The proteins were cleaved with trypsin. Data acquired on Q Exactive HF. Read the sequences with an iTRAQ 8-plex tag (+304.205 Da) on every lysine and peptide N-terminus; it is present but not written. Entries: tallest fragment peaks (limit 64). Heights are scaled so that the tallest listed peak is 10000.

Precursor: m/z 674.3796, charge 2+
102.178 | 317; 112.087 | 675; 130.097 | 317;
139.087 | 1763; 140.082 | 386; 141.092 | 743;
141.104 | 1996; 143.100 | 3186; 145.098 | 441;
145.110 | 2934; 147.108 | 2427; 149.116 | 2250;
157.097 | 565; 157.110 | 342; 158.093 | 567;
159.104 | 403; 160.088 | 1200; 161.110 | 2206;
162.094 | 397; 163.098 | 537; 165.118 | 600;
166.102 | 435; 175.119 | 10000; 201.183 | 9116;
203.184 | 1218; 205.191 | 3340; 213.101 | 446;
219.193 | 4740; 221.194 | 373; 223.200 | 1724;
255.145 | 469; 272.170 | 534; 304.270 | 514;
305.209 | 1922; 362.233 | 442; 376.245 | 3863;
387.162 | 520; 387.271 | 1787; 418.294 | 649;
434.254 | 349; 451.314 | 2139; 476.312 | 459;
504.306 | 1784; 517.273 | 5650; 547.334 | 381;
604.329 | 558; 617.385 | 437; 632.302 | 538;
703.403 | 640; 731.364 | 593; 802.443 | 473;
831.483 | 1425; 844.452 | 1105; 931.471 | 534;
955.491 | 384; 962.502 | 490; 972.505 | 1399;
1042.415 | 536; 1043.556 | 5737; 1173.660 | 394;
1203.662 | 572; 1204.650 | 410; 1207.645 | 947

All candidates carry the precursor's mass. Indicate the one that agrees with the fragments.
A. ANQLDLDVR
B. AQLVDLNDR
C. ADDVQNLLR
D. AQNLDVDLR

B fits best.

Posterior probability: 0.99
Peak labels: 112.087 (imm(R-NH3)); 157.110 (y1-H2O); 158.093 (y1-NH3); 175.119 (y1); 305.209 (cleaved tag); 376.245 (b1); 387.162 (y3-NH3); 476.312 (a2); 504.306 (b2); 517.273 (y4); 617.385 (b3); 632.302 (y5); 731.364 (y6); 831.483 (b5); 844.452 (y7); 955.491 (y8-NH3); 972.505 (y8); 1173.660 (b8)